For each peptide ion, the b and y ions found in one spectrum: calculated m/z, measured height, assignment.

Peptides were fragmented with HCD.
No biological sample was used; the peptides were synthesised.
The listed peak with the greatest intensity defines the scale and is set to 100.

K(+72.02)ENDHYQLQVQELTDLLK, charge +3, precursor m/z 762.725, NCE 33
<pre>
mz: 147.113, int: 100 = y1
mz: 187.144, int: 26 = y3++
mz: 260.197, int: 54 = y2
mz: 330.166, int: 27 = b2
mz: 373.281, int: 43 = y3
mz: 488.308, int: 26 = y4
mz: 702.440, int: 63 = y6
mz: 792.868, int: 17 = b12++
mz: 831.482, int: 49 = y7
</pre>

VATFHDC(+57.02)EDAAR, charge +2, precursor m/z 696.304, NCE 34
<pre>
mz: 171.113, int: 32 = b2
mz: 175.119, int: 42 = y1
mz: 246.156, int: 3 = y2
mz: 272.160, int: 38 = b3
mz: 317.193, int: 39 = y3
mz: 432.220, int: 11 = y4
mz: 487.193, int: 98 = y8++
mz: 538.211, int: 3 = b9++
mz: 556.288, int: 5 = b5
mz: 560.727, int: 27 = y9++
mz: 561.263, int: 4 = y5
mz: 611.251, int: 23 = y10++
mz: 646.770, int: 22 = y11++
mz: 671.315, int: 7 = b6
mz: 721.293, int: 54 = y6
mz: 836.320, int: 100 = y7
mz: 973.379, int: 91 = y8
mz: 1075.415, int: 9 = b9
mz: 1120.448, int: 23 = y9
mz: 1146.452, int: 5 = b10
mz: 1221.495, int: 16 = y10
mz: 1292.532, int: 5 = y11
</pre>

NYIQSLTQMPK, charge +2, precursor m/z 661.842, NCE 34
<pre>
mz: 147.113, int: 21 = y1
mz: 244.166, int: 76 = y2
mz: 278.114, int: 100 = b2
mz: 375.206, int: 28 = y3
mz: 391.198, int: 73 = b3
mz: 503.265, int: 16 = y4
mz: 604.312, int: 36 = y5
mz: 606.288, int: 3 = b5
mz: 717.396, int: 24 = y6
mz: 804.428, int: 78 = y7
mz: 932.487, int: 77 = y8
mz: 1045.571, int: 67 = y9
</pre>

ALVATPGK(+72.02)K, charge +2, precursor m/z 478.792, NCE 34
<pre>
mz: 147.113, int: 6 = y1
mz: 185.128, int: 55 = b2
mz: 251.155, int: 4 = y4++
mz: 284.197, int: 15 = b3
mz: 301.679, int: 3 = y5++
mz: 347.229, int: 11 = y2
mz: 355.234, int: 2 = b4
mz: 404.250, int: 11 = y3
mz: 456.282, int: 1 = b5
mz: 501.303, int: 100 = y4
mz: 602.351, int: 28 = y5
mz: 610.356, int: 1 = b7
mz: 673.388, int: 42 = y6
mz: 772.456, int: 36 = y7
mz: 885.540, int: 1 = y8
</pre>

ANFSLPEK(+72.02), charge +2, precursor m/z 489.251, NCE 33
<pre>
mz: 186.087, int: 40 = b2
mz: 333.156, int: 3 = b3
mz: 348.177, int: 11 = y2
mz: 445.229, int: 100 = y3
mz: 558.313, int: 17 = y4
mz: 645.345, int: 22 = y5
mz: 792.414, int: 21 = y6
mz: 906.457, int: 3 = y7
</pre>

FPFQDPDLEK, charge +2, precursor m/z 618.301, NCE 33
<pre>
mz: 147.113, int: 25 = y1
mz: 245.128, int: 38 = b2
mz: 276.155, int: 9 = y2
mz: 389.239, int: 21 = y3
mz: 392.197, int: 4 = b3
mz: 496.240, int: 4 = y8++
mz: 504.266, int: 3 = y4
mz: 520.255, int: 3 = b4
mz: 544.767, int: 49 = y9++
mz: 601.319, int: 100 = y5
mz: 635.282, int: 15 = b5
mz: 716.346, int: 26 = y6
mz: 844.405, int: 25 = y7
mz: 847.362, int: 12 = b7
mz: 960.446, int: 3 = b8
mz: 991.473, int: 63 = y8
mz: 1088.526, int: 13 = y9
</pre>

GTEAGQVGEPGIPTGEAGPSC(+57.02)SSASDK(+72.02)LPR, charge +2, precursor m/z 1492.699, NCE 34
<pre>
mz: 159.076, int: 12 = b2
mz: 175.119, int: 19 = y1
mz: 272.172, int: 63 = y2
mz: 288.119, int: 20 = b3
mz: 359.156, int: 28 = b4
mz: 385.256, int: 29 = y3
mz: 416.178, int: 11 = b5
mz: 544.236, int: 12 = b6
mz: 585.372, int: 100 = y4
mz: 643.305, int: 21 = b7
mz: 787.431, int: 16 = y6
mz: 829.369, int: 40 = b9
mz: 858.468, int: 10 = y7
mz: 1032.532, int: 24 = y9
mz: 1096.527, int: 28 = b12
mz: 1193.580, int: 11 = b13
mz: 1433.669, int: 24 = y13
mz: 1464.188, int: 35 = y29++
</pre>

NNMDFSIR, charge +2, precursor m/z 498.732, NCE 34
<pre>
mz: 175.119, int: 58 = y1
mz: 229.093, int: 30 = b2
mz: 288.203, int: 13 = y2
mz: 360.134, int: 4 = b3
mz: 375.235, int: 43 = y3
mz: 522.303, int: 100 = y4
mz: 637.330, int: 86 = y5
mz: 768.371, int: 54 = y6
mz: 882.414, int: 10 = y7
</pre>

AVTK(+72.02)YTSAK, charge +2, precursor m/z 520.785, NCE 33
<pre>
mz: 147.113, int: 7 = y1
mz: 171.113, int: 29 = b2
mz: 218.150, int: 6 = y2
mz: 272.160, int: 3 = b3
mz: 305.182, int: 14 = y3
mz: 385.208, int: 6 = y6++
mz: 406.230, int: 22 = y4
mz: 435.732, int: 21 = y7++
mz: 472.277, int: 1 = b4
mz: 485.266, int: 1 = y8++
mz: 569.293, int: 52 = y5
mz: 769.409, int: 28 = y6
mz: 870.457, int: 100 = y7
mz: 969.525, int: 2 = y8
</pre>